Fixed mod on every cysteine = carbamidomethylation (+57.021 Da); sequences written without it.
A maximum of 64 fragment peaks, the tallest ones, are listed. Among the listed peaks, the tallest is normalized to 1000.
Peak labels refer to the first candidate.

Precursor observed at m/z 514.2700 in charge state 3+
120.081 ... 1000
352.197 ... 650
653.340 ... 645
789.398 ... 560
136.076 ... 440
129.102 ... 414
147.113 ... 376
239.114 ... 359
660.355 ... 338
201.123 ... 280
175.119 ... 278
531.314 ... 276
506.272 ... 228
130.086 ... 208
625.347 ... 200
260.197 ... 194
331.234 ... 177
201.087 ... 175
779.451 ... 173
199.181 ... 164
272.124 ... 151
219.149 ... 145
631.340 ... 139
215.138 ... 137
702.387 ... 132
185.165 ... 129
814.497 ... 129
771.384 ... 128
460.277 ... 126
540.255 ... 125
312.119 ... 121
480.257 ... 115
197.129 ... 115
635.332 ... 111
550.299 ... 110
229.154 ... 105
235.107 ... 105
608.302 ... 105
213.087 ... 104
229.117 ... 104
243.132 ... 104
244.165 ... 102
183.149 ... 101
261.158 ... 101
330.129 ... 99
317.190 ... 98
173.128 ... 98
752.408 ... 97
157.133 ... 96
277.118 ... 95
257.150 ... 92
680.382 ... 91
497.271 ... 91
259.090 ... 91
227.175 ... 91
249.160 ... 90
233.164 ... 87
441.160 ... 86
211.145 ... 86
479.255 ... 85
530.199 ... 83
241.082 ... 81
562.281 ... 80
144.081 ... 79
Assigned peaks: 147.113 y1 +K; 260.197 y2 +L; 331.234 y3 +A; 460.277 y4 +E; 531.314 y5 +A; 660.355 y6 +Q[+0.9840]; 789.398 y7 +E; 239.114 b2 +TH; 352.197 b3 +L; 506.272 b5 +PG; 653.340 b6 +F; 752.408 b7 +V; 129.102 y1-H2O; 130.086 y1-NH3; 771.384 y7-H2O; 635.332 b6-H2O; 625.347 a6; 183.149 internal-LP-CO; 201.087 internal-Q[+0.9840]A; 201.123 internal-VE-CO; 211.145 internal-LP; 229.117 internal-VE; 241.082 internal-EQ[+0.9840]-H2O; 259.090 internal-EQ[+0.9840]; 272.124 internal-AEA; 312.119 internal-EQ[+0.9840]A-H2O; 330.129 internal-EQ[+0.9840]A; 120.081 imm F
Best candidate: THLPGFVEQ[+0.9840]AEALK
Assignment confidence: firm
Modifications: deamidation on Q9
Molecular formula: C70H109N17O22
Precursor error: -3.3 ppm
Taxon: Homo sapiens
Precursor neutral mass: 1539.788 Da

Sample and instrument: The specimen is from Homo sapiens. The sample: run type: fraction series; strain: HEK293; material: cells; dose: 250 µg peptide; fraction: 02. Proteins were digested with trypsin. Frag. method: HCD.